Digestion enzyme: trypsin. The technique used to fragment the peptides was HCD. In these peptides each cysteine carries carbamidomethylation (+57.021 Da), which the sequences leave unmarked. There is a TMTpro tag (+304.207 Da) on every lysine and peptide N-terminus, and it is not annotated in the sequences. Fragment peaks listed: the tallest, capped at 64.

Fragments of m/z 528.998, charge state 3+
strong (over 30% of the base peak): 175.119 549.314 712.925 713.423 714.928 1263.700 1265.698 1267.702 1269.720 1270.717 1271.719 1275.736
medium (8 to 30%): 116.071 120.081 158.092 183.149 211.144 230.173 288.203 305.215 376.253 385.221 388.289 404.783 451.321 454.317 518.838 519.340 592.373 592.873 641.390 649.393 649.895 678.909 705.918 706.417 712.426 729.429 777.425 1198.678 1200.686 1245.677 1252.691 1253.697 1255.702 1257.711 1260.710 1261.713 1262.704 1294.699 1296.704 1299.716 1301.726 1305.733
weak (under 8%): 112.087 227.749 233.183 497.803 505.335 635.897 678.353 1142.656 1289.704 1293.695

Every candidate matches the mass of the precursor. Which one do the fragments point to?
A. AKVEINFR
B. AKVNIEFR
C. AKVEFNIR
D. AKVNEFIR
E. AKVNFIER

Select C (AKVEFNIR). Ion types: b and y; matched: 8 for A, 6 for B, 11 for C, 8 for D and 6 for E.

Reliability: 0.99
Fragment ions:
immonium R-NH3 112.087
immonium F 120.081
y1-NH3 158.092
y1 175.119
y2 288.203
cleaved tag 305.215
b1 376.253
y3-NH3 385.221
b2^2 404.783
b3^2 454.317
b4^2 518.838
b4^2+i 519.340
y4 549.314
b5^2 592.373
b5^2+i 592.873
b6^2 649.393
y5 678.353
y6 777.425